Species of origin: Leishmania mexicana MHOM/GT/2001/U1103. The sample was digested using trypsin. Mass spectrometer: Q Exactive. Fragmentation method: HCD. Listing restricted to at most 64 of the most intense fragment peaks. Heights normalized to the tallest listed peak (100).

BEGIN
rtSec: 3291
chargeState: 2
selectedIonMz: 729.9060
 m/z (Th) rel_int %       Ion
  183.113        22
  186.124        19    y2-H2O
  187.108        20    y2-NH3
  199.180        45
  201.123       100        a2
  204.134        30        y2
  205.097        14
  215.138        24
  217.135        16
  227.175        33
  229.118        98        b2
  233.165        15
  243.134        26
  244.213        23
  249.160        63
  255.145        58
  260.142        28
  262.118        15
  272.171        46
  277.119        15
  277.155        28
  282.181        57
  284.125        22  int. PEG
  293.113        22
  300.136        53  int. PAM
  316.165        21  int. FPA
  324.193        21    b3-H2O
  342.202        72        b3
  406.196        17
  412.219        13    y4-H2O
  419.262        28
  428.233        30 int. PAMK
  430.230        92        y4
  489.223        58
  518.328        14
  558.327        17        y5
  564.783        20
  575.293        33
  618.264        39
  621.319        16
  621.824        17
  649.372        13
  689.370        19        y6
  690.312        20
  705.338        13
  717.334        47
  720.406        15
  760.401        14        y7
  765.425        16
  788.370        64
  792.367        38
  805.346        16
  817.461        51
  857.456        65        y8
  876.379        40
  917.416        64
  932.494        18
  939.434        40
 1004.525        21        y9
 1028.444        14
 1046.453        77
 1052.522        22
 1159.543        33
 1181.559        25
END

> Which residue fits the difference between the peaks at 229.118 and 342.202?
The match is leucine or isoleucine (L/I): gap 113.084, residue mass 113.084.

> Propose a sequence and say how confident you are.
EVLLFPAMKPEGK
Conf.: high
Alternatives: none

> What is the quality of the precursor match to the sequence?
By calculation the m/z is 729.9049, which means an error of +1.5 ppm.

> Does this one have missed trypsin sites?
Missed sites: 0.